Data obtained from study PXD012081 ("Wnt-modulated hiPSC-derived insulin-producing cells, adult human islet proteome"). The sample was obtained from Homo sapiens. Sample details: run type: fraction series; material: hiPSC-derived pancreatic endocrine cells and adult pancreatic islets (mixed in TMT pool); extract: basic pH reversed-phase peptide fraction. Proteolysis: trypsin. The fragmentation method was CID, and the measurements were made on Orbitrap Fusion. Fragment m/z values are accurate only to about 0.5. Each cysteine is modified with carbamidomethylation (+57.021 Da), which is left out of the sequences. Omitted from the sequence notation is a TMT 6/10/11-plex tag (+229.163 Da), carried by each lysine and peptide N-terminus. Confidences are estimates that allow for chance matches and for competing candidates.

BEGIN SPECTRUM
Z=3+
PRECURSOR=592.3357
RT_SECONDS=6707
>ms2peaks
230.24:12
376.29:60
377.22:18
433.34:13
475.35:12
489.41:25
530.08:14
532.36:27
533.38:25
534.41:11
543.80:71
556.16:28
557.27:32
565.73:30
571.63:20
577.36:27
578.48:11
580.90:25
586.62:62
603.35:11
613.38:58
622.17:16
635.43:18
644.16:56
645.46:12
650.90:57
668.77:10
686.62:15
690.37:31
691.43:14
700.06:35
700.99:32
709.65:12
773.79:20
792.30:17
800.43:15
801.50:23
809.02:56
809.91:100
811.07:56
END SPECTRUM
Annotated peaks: 376.29 y1, 489.41 y2, 603.35 y3, 690.37 y4, 557.27 y7(2+), 622.17 y8(2+), 700.06 y9(2+), 644.16 b8(2+), 801.50 y5-H2O, 691.43 y4 iso1
Call: FREFFESNIK
Probability correct: 99%
PTMs: only the fixed ones
Calculated mass: 1773.9820 Da
Precursor mass error: +1.9 ppm
Intensity explained: 25%
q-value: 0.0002
Protein: Tetraspanin-14 (TSPAN14, Q8NG11)